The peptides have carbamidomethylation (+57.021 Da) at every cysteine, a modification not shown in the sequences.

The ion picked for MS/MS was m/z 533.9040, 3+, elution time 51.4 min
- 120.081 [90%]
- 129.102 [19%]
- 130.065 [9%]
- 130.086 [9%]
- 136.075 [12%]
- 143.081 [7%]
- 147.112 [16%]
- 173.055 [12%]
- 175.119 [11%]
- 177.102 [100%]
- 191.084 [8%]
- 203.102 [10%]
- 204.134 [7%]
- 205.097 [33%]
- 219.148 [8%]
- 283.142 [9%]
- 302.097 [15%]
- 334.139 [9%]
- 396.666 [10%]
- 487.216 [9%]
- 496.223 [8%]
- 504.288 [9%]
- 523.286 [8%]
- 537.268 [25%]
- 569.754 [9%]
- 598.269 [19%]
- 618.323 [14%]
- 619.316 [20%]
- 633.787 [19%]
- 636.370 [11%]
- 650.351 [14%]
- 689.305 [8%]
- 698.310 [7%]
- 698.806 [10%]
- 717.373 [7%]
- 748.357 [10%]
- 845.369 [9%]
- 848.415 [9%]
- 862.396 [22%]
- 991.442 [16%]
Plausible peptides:
- GFEAGFENEDNSKR: very strong, 99%
Modifications: none | Formula: C67H98N20O26 | Calculated mass: 1598.6961 Da | Share of listed intensity explained: 64% | Cleavages seen: 10 of 13 | Protein: Zinc finger and SCAN domain-containing protein 29 (ZSCAN29, Q8IWY8) | Position in protein: 564-577 | Precursor neutral mass: 1598.690 Da
Fragment assignments: 120.08: Imm-F, 175.12: y1, 177.10: a2, 205.10: b2, 334.14: b3, 487.22: y8-H2O++, 496.22: y8++, 504.29: y4, 569.75: y9++, 598.27: y10++, 619.32: y5, 633.79: y11++, 689.31: y12-H2O++, 698.31: y12++, 698.81: y12++ iso1, 748.36: y6, 845.37: y7-NH3, 862.40: y7, 991.44: y8

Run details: Species: Homo sapiens. Experimental condition: strain: K562; treatment: none (nuclear proteome); extract: nuclear extract, FASP digest; method: label-free, SAX fractionation; fraction: SAX pH 8. Protease used: trypsin. For these spectra the fragmentation method was HCD.